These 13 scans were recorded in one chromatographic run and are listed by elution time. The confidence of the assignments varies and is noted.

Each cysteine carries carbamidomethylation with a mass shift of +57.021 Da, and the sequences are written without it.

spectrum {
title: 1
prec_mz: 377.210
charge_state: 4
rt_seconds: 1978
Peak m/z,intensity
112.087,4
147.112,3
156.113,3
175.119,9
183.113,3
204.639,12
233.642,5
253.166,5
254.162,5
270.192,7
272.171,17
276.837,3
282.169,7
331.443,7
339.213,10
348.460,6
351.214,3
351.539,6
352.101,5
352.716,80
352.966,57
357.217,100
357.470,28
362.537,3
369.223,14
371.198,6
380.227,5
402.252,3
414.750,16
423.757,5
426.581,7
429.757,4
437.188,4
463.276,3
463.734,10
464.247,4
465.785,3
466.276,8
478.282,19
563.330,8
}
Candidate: none found
Precursor neutral mass: 1504.811 Da

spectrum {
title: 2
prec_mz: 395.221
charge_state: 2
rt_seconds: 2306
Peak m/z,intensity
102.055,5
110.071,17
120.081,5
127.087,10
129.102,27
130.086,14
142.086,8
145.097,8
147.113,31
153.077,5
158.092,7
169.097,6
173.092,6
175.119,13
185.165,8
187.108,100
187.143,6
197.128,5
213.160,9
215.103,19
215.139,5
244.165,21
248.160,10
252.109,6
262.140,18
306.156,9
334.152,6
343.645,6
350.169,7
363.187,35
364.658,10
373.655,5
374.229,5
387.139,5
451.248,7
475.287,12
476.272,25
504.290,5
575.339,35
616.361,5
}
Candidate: VDVLDTK (0.90)
Modified residues: none; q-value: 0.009; Precursor neutral mass: 788.427 Da
Assignments: y1-H2O = 129.102 | y1-NH3 = 130.086 | y1 = 147.113 | int(VL-CO) = 185.165 | a2 = 187.108 | int(VL) = 213.160 | b2 = 215.103 | y2 = 248.160 | y3 = 363.187 | y4 = 476.272 | y5 = 575.339

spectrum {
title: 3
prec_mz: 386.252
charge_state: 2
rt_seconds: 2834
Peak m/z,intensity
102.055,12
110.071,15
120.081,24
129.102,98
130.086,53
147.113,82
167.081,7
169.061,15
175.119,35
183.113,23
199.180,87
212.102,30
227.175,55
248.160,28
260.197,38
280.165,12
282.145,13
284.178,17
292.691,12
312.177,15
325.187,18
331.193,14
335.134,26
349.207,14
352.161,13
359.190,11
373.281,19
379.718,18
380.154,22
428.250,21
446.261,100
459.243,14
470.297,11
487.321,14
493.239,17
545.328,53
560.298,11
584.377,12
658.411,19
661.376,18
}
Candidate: no reliable match
Precursor neutral mass: 770.489 Da

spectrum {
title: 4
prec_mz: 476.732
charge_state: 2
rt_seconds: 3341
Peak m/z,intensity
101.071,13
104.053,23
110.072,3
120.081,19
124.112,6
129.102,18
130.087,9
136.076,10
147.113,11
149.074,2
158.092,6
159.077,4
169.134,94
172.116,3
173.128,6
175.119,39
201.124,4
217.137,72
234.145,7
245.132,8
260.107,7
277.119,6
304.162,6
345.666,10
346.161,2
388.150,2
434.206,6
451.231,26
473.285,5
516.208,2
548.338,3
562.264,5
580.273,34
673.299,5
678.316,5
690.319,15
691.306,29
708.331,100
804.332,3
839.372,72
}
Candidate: IMQEFER (0.95)
Modified residues: none; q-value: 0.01; Precursor neutral mass: 951.449 Da
Assignments: immonium Q = 101.071 | immonium M = 104.053 | immonium F = 120.081 | y1-NH3 = 158.092 | y1 = 175.119 | a2 = 217.137 | b2 = 245.132 | int(MQ) = 260.107 | int(EF) = 277.119 | y2 = 304.162 | y5-H2O^2 = 345.666 | y3-NH3 = 434.206 | y3 = 451.231 | y4-H2O = 562.264 | y4 = 580.273 | y5-H2O = 690.319 | y5-NH3 = 691.306 | y5 = 708.331 | y6 = 839.372

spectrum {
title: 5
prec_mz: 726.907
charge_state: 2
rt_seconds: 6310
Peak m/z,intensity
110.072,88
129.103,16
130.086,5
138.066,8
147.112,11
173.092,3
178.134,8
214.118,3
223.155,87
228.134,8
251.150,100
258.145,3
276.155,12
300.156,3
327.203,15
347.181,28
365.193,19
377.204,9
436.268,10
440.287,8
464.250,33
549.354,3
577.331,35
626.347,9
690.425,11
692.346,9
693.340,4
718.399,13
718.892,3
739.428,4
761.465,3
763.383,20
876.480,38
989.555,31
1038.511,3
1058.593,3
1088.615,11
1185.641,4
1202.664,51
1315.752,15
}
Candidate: no reliable match
Precursor neutral mass: 1451.799 Da

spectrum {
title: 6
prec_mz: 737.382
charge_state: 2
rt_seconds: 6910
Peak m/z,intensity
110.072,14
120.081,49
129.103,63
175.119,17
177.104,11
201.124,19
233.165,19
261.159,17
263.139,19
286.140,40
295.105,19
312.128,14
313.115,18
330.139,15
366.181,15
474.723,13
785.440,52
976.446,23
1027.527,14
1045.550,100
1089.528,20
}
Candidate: no reliable match
Precursor neutral mass: 1472.749 Da

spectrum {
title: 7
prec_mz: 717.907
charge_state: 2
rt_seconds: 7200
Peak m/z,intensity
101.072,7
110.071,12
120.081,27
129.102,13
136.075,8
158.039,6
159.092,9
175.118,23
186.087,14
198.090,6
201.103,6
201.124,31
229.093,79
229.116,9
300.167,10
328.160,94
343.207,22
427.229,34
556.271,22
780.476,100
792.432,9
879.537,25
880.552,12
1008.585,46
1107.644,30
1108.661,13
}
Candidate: not identified
Precursor neutral mass: 1433.799 Da

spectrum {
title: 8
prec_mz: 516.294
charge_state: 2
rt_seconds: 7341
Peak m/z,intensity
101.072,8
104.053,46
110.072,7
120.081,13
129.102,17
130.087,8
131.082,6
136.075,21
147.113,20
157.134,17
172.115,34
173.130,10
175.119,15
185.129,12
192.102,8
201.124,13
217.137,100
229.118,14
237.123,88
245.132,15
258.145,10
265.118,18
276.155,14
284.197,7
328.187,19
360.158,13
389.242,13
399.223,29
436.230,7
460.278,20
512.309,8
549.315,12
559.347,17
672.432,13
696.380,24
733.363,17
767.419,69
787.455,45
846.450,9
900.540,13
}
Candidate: MLDIVALEK (0.99)
Modified residues: none; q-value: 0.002; Precursor neutral mass: 1030.573 Da
Assignments: immonium M = 104.053 | y1-H2O = 129.102 | y1-NH3 = 130.087 | y1 = 147.113 | int(AL-CO) = 157.134 | int(AL) = 185.129 | int(LD-CO) = 201.124 | a2 = 217.137 | int(LD) = 229.118 | b2 = 245.132 | y2-H2O = 258.145 | y2 = 276.155 | int(IVA) = 284.197 | int(DIV) = 328.187 | b3 = 360.158 | y3 = 389.242 | int(DIVA) = 399.223 | y4 = 460.278 | y5 = 559.347 | y6 = 672.432 | y7 = 787.455 | y8 = 900.540

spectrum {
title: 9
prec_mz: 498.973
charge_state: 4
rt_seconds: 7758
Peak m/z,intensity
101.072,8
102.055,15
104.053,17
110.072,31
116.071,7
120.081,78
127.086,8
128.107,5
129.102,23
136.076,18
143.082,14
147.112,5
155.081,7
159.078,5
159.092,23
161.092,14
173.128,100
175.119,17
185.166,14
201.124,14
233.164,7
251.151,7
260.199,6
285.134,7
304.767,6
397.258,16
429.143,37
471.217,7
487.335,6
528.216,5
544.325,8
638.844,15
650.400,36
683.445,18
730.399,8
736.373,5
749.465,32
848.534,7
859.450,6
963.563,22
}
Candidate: TSSMHCFEGPEWFHLK (0.90)
Modified residues: only the fixed ones; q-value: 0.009; Precursor neutral mass: 1991.863 Da
Assignments: immonium E = 102.055 | immonium M = 104.053 | immonium H = 110.072 | immonium F = 120.081 | y1-H2O = 129.102 | y1 = 147.112 | immonium W = 159.092 | a2 = 161.092 | y2 = 260.199 | y3 = 397.258 | int(WFH) = 471.217 | y4 = 544.325 | y5 = 730.399 | y6 = 859.450

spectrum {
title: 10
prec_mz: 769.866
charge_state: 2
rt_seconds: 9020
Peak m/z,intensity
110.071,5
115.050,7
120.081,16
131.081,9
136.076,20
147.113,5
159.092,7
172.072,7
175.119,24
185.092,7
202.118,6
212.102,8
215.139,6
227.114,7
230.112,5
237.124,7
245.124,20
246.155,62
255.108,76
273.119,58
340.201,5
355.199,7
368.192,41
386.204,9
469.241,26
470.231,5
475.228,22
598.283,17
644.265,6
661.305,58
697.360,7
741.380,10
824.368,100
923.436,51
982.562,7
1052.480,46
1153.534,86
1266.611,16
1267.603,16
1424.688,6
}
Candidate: none found
Precursor neutral mass: 1537.717 Da

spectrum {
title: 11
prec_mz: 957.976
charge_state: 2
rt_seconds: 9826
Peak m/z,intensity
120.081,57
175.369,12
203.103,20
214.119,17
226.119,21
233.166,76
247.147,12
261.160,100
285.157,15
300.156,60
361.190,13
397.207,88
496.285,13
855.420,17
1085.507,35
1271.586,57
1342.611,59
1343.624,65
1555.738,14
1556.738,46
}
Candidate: IFVGGVAWETTEETFTK (0.90)
Modified residues: none; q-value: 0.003; Precursor neutral mass: 1913.937 Da
Assignments: immonium F = 120.081 | int(TT) = 203.103 | int(VGG) = 214.119 | a2 = 233.166 | int(FV) = 247.147 | b2 = 261.160 | int(GGVA) = 285.157 | int(FVGG) = 361.190 | y4 = 496.285 | y7 = 855.420 | y9 = 1085.507 | y10 = 1271.586 | y11 = 1342.611 | y11 isotope = 1343.624 | y14 = 1555.738

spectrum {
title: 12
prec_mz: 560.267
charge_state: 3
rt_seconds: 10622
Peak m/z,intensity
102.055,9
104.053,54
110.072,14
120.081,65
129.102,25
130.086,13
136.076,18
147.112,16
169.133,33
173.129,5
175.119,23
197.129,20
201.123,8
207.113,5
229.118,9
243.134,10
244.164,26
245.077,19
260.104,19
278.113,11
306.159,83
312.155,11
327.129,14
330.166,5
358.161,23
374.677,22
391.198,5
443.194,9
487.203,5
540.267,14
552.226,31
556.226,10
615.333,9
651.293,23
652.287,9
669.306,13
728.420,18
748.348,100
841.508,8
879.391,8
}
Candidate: not identified
Precursor neutral mass: 1677.779 Da

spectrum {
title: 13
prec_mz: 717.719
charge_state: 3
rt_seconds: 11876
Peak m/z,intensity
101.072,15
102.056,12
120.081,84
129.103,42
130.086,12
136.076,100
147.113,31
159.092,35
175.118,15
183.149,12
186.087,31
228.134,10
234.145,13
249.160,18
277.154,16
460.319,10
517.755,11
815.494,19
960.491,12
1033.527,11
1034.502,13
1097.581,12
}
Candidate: unidentified
Precursor neutral mass: 2150.135 Da

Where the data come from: Proteins were subjected to digestion with trypsin. Which instrument? Q Exactive.